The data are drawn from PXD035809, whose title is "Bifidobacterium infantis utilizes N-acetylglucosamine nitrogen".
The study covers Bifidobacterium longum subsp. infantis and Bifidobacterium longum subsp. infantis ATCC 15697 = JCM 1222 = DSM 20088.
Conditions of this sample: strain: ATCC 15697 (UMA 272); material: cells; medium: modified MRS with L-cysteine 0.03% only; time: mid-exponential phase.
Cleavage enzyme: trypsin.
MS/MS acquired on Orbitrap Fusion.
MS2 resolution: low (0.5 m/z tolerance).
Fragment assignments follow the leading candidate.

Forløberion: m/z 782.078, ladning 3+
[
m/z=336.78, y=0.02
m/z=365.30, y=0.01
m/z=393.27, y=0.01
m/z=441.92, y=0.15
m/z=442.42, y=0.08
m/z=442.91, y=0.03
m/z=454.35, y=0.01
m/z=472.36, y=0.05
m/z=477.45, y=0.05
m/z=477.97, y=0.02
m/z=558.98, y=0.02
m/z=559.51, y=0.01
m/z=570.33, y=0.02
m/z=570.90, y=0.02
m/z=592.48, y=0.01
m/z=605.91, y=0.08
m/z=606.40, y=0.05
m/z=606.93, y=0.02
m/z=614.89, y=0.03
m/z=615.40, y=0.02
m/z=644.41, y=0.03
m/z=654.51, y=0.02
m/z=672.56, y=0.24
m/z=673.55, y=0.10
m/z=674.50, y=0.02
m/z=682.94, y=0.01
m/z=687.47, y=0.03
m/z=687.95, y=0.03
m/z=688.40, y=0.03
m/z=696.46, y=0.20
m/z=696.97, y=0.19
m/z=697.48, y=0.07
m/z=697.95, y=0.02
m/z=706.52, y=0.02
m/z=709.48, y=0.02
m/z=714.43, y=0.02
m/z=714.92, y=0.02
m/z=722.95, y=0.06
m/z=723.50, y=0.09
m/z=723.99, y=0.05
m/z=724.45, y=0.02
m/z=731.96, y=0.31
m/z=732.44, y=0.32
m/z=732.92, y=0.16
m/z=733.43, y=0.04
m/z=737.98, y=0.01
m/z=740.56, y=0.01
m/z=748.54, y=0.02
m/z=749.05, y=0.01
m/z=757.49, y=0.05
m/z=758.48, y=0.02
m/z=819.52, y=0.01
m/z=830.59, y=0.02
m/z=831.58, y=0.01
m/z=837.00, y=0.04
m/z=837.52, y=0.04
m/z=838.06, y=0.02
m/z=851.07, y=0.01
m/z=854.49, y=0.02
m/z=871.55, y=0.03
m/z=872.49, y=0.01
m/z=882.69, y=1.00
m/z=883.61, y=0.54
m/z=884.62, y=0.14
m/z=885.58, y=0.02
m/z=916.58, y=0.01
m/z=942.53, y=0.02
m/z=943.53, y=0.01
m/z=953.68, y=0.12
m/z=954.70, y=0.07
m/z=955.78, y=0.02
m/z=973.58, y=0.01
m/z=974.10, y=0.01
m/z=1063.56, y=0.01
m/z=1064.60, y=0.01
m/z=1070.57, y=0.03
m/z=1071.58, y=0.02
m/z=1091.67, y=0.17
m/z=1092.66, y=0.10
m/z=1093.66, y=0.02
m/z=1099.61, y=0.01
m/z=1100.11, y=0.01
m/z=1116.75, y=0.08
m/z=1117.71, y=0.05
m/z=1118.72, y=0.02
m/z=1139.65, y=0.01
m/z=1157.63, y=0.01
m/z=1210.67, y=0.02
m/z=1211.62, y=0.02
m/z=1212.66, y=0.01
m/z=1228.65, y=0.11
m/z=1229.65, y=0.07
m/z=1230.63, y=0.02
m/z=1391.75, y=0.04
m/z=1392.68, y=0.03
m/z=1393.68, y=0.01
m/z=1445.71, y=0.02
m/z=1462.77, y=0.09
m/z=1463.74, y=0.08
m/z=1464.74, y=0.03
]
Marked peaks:
- 336.78: y6^2+
- 441.92: y8^2+
- 477.45: y9^2+
- 570.33: b11-H2O^2+
- 605.91: b12-H2O^2+
- 614.89: b12^2+
- 644.41: b6
- 672.56: y6
- 673.55: y6 iso1
- 687.47: b13-H2O^2+
- 696.46: b13^2+
- 722.95: b14-H2O^2+
- 731.96: b14^2+
- 757.49: b7
- 758.48: b7 iso1
- 837.00: b16^2+
- 871.55: b8
- 872.49: b8 iso1
- 882.69: y8
- 883.61: y8 iso1
- 942.53: b9
- 943.53: b9 iso1
- 953.68: y9
- 954.70: y9 iso1
- 1070.57: b10
- 1071.58: b10 iso1
- 1116.75: y10
- 1117.71: y10 iso1
- 1210.67: b12-H2O
- 1211.62: b12-NH3
- 1212.66: b12-NH3 iso1
- 1228.65: b12
- 1229.65: b12 iso1
- 1391.75: b13
- 1392.68: b13 iso1
- 1462.77: b14
- 1463.74: b14 iso1
Top candidate: ATNLDELNAQSAYAPLPPIFAK, 0.99
Modifications: none; Molecular formula: C107H166N26O33; Share of listed intensity explained: 62%; Backbone bonds with an ion: 9 of 21; From protein: Inosine-5'-monophosphate dehydrogenase (guaB, Q8G3N6)